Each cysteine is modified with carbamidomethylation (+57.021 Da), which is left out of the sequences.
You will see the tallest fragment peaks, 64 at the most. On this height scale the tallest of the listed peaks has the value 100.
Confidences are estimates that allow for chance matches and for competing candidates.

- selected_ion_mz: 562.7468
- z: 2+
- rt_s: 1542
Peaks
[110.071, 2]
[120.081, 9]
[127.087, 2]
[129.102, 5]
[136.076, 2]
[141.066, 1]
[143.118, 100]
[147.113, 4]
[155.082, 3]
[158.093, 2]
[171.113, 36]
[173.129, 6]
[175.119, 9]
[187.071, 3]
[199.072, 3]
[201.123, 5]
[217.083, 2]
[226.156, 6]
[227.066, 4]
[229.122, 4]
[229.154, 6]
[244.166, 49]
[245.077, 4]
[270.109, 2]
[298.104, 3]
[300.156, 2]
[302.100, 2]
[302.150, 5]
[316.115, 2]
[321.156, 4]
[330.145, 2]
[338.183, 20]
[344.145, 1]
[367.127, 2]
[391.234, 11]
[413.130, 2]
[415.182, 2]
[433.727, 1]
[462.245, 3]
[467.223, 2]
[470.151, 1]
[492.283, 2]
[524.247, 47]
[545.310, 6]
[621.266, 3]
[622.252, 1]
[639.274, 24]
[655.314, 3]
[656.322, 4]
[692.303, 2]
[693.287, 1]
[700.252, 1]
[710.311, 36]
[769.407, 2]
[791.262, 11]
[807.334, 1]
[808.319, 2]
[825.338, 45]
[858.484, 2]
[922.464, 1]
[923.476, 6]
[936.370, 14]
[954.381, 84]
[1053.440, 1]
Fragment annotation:
136.076 Imm-Y
143.118 a2
158.093 y1-NH3
171.113 b2
175.119 y1
187.071 internal DA
217.083 internal ED-CO
227.066 internal ED-H2O
245.077 internal ED
298.104 internal EDA-H2O
300.156 b3
302.100 internal DAD
316.115 internal EDA
321.156 y2-NH3
338.183 y2
344.145 internal VED
415.182 b4
467.223 y3
524.247 y4
621.266 y5-H2O
622.252 y5-NH3
639.274 y5
692.303 y6-H2O
693.287 y6-NH3
710.311 y6
807.334 y7-H2O
808.319 y7-NH3
825.338 y7
936.370 y8-H2O
954.381 y8
1053.440 y9
Peptide: AVEDADGEYR [99%]
PTMs: none
Share of listed intensity explained: 73%
Bonds covered: 9 of 9
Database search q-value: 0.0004
Species: Danio rerio
Measured neutral mass: 1123.479 Da
Cleavage: one end was not made by the enzyme
Residues the ladder does not order: none

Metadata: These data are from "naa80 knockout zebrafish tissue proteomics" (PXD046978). Species: Danio rerio. Zebrafish carrying CRISPR knockout alleles of naa80, the actin N-terminal acetyltransferase, were used to test whether Naa80 acetylates actins in vivo. Skeletal muscle, heart and gut from wild-type, heterozygous and homozygous (two allele) adult fish were analysed by shotgun proteomics to read actin N-terminal acetylation status. Digestion protease: trypsin. Which instrument and fragmentation? Orbitrap Exploris 480 and HCD.